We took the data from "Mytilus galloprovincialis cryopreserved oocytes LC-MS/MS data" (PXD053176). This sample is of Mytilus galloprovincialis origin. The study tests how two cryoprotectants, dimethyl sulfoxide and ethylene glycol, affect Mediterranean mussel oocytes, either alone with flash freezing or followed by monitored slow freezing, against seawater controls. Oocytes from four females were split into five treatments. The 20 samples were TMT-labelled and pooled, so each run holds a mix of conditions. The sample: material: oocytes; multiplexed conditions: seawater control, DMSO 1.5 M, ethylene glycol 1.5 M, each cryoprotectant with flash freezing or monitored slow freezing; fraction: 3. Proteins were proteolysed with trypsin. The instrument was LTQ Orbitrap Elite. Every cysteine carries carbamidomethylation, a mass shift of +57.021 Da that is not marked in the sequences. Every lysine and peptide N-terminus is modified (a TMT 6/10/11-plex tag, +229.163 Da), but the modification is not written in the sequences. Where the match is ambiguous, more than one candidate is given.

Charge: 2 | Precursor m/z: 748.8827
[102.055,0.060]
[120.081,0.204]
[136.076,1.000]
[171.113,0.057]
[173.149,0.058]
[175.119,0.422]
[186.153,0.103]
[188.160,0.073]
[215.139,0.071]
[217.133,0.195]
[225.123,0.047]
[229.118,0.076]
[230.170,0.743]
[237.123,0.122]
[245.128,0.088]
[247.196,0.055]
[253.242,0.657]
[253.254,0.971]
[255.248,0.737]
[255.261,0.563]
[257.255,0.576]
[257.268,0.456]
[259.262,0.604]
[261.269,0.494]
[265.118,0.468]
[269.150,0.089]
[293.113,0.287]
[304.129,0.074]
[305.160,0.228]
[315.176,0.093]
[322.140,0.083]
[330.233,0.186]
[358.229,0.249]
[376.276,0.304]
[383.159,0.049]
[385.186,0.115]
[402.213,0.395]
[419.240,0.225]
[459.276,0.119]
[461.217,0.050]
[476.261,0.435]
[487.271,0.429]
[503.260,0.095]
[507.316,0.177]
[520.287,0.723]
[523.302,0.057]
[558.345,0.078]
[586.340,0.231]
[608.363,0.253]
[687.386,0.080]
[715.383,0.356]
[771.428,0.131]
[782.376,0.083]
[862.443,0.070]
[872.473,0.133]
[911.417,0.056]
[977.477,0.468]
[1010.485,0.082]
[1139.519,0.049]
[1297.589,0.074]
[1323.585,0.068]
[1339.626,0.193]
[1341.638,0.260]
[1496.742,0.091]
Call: QEVEFDTPFR (confidence 0.99)
Modifications: only the fixed ones
Elemental formula: C65[13C]4H102N15[15N]O21
Intensity explained: 35%
Cleavages seen: 8 of 9
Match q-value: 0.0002
Taxon: Mytilus galloprovincialis
Precursor neutral mass: 1495.751 Da
Order not shown by the fragments: P8-F9
Assignments:
[102.055,0.060] = immonium E
[120.081,0.204] = immonium F
[136.076,1.000] = ?
[171.113,0.057] = ?
[173.149,0.058] = ?
[175.119,0.422] = y1
[186.153,0.103] = ?
[188.160,0.073] = ?
[215.139,0.071] = ?
[217.133,0.195] = ?
[225.123,0.047] = ?
[229.118,0.076] = ?
[230.170,0.743] = tag ion
[237.123,0.122] = ?
[245.128,0.088] = ?
[247.196,0.055] = ?
[253.242,0.657] = ?
[253.254,0.971] = ?
[255.248,0.737] = ?
[255.261,0.563] = ?
[257.255,0.576] = ?
[257.268,0.456] = ?
[259.262,0.604] = ?
[261.269,0.494] = ?
[265.118,0.468] = ?
[269.150,0.089] = ?
[293.113,0.287] = ?
[304.129,0.074] = ?
[305.160,0.228] = y2-17
[315.176,0.093] = ?
[322.140,0.083] = ?
[330.233,0.186] = a1
[358.229,0.249] = b1
[376.276,0.304] = ?
[383.159,0.049] = ?
[385.186,0.115] = ?
[402.213,0.395] = y3-17
[419.240,0.225] = y3
[459.276,0.119] = a2
[461.217,0.050] = ?
[476.261,0.435] = ?
[487.271,0.429] = b2
[503.260,0.095] = y4-17
[507.316,0.177] = ?
[520.287,0.723] = y4
[523.302,0.057] = ?
[558.345,0.078] = a3
[586.340,0.231] = b3
[608.363,0.253] = ?
[687.386,0.080] = a4
[715.383,0.356] = b4
[771.428,0.131] = ?
[782.376,0.083] = y6
[862.443,0.070] = b5
[872.473,0.133] = ?
[911.417,0.056] = y7
[977.477,0.468] = b6
[1010.485,0.082] = y8
[1139.519,0.049] = ?
[1297.589,0.074] = ?
[1323.585,0.068] = ?
[1339.626,0.193] = ?
[1341.638,0.260] = ?
[1496.742,0.091] = ?